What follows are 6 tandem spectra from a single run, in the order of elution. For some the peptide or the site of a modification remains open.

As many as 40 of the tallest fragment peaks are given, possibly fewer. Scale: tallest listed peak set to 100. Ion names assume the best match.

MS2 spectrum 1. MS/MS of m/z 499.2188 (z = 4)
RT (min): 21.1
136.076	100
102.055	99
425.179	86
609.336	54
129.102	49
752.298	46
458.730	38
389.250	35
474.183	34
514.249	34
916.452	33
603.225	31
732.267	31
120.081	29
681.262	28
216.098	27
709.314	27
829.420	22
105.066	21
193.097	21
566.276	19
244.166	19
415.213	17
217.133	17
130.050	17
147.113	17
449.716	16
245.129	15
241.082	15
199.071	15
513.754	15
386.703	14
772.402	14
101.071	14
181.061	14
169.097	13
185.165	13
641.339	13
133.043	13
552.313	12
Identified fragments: 101.071 (imm(Q)), 102.055 (imm(E)), 129.102 (y1-H2O+), 136.076 (imm(Y)), 147.113 (y1+), 216.098 (internal SQ), 386.703 (y7++), 389.250 (y4+), 415.213 (y8++), 458.730 (y9++), 474.183 (b4+), 513.754 (y10-H2O++), 514.249 (y10-NH3++), 552.313 (y5+), 566.276 (y11++), 603.225 (b5+), 609.336 (y6+), 732.267 (b6+), 772.402 (y7+), 829.420 (y8+), 916.452 (y9+)
Call: KDDDEEESQSGYGYGGKK as its M+2 isotope (confident)

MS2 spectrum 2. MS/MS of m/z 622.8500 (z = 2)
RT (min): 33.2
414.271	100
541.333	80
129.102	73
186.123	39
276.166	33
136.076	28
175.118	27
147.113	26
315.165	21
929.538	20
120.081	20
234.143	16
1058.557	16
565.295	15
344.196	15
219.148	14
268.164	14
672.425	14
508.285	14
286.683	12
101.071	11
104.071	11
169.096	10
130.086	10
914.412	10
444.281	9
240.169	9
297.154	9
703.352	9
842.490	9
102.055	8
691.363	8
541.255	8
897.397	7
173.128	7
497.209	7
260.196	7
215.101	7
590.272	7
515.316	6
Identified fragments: 102.055 (imm(E)), 129.102 (y1-H2O+), 130.086 (y1-NH3+), 147.113 (y1+), 169.096 (b2-NH3+), 186.123 (b2+), 234.143 (y2+), 297.154 (b3-H2O+), 315.165 (b3+), 444.281 (y4+), 541.333 (y5+), 590.272 (b6+), 703.352 (b7+), 842.490 (y8+), 929.538 (y9+), 1058.557 (y10+)
Call: GKESSTLPPLSK as its M+1 isotope (confident)

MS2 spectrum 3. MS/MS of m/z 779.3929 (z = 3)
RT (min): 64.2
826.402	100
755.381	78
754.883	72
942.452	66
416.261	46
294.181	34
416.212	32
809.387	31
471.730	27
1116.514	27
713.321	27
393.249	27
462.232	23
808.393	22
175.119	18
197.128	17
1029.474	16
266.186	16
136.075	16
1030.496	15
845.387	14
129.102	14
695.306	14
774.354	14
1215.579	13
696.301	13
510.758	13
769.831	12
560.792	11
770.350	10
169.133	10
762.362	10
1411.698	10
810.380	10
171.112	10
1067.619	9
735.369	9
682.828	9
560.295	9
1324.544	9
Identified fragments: 129.102 (y1-H2O+), 169.133 (internal PV-CO), 197.128 (internal PV), 294.181 (internal PPV), 393.249 (internal PPVV), 416.212 (y4+), 462.232 (b9++), 471.730 (y10++), 510.758 (b10++), 560.295 (b11++), 560.792 (b11++ isotope), 695.306 (b7-H2O+), 696.301 (b7-NH3+), 713.321 (b7+), 754.883 (y16++), 755.381 (y16++ isotope), 774.354 (y8+), 808.393 (b8-H2O+), 809.387 (b8-NH3+), 826.402 (b8+), 845.387 (y9+), 942.452 (y10+), 1029.474 (y11+), 1116.514 (y12+), 1215.579 (y13+), 1411.698 (y15+)
Call: QSSHSSVIPPVVSSPATAADGPDK as its M+2 isotope (probable)

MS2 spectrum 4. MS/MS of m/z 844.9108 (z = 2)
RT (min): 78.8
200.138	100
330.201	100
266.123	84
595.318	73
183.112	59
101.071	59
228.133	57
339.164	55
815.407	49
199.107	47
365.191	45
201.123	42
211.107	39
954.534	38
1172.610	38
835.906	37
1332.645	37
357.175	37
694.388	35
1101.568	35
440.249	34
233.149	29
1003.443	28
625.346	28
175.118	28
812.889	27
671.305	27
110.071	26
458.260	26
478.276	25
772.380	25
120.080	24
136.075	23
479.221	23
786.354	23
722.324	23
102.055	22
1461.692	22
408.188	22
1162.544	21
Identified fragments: 101.071 (imm(Q)), 102.055 (a1+), 110.071 (imm(H)), 120.080 (imm(F)), 199.107 (internal PT), 200.138 (internal VQ-CO), 201.123 (a2+), 211.107 (b2-H2O+), 228.133 (internal VQ), 233.149 (y2+), 266.123 (internal HQ), 330.201 (y3+), 339.164 (b3-H2O+), 357.175 (b3+), 365.191 (internal VHQ), 440.249 (y4-H2O+), 458.260 (y4+), 478.276 (internal IVHQ), 595.318 (y5+), 671.305 (b11-H2O++), 694.388 (y6+), 835.906 (prec-H2O++), 954.534 (y8+), 1101.568 (y9+), 1172.610 (y10+), 1332.645 (y11+)
Call: Q(+0.98)VQC(+57.02)AM(+15.99)FIVHQPTL (likely); alternatively QVQ(+0.98)C(+57.02)AM(+15.99)FIVHQPTL (unlikely)

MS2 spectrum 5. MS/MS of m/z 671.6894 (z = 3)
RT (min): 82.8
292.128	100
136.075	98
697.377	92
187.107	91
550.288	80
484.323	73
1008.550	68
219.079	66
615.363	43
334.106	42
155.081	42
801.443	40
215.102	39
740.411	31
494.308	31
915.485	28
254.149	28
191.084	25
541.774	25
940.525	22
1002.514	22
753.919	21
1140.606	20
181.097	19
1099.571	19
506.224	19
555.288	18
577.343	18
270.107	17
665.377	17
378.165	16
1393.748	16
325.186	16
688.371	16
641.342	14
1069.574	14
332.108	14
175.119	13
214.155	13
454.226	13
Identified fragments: 136.075 (imm(Y)), 187.107 (a2+), 215.102 (b2+), 254.149 (internal PGV), 325.186 (internal PGVA), 378.165 (b3+), 454.226 (internal PGVAE), 494.308 (y4+), 506.224 (b4+), 577.343 (y5-CH4SO+), 641.342 (y5+), 665.377 (y13-CH4SO++), 688.371 (y13-H2O++), 697.377 (y13++), 740.411 (y6+), 753.919 (y14++), 940.525 (y8+), 1069.574 (y9+), 1140.606 (y10+), 1393.748 (y13+)
Call: DVYQIPGVAETVVM(+15.99)PHIK as its M+1 isotope (confident)

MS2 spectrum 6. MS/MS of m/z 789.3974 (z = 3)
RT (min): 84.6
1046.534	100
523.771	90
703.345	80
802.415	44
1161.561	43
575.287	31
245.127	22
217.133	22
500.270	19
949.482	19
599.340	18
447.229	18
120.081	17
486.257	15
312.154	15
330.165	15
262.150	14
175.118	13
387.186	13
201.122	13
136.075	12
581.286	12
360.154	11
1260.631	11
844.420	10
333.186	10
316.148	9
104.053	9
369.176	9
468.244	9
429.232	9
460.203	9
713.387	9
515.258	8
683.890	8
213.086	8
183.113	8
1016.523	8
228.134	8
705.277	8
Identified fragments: 104.053 (imm(M)), 120.081 (imm(F)), 175.118 (y1+), 183.113 (b2-H2O+), 201.122 (b2+), 213.086 (internal DP), 217.133 (internal PF-CO), 228.134 (internal VQ), 245.127 (internal PF), 262.150 (y2+), 312.154 (b3-H2O+), 316.148 (internal SEV), 330.165 (b3+), 333.186 (y3+), 360.154 (internal DPF), 387.186 (internal SEVA), 429.232 (b4+), 447.229 (y4+), 500.270 (b5+), 515.258 (y9-NH3++), 523.771 (y9++), 575.287 (y5+), 581.286 (y10++), 599.340 (b6+), 703.345 (y6+), 713.387 (b7+), 802.415 (y7+), 949.482 (y8+), 1046.534 (y9+), 1161.561 (y10+), 1260.631 (y11+)
Call: ISEVAVNM(+15.99)SSAVDPFVQQNASR as its M+1 isotope (probable)

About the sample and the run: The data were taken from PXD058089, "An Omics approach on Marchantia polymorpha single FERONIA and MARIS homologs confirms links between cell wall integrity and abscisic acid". The sample was prepared from Marchantia polymorpha. Protein digestion was performed with trypsin. The instrument was Q Exactive Plus, and the fragmentation method was HCD.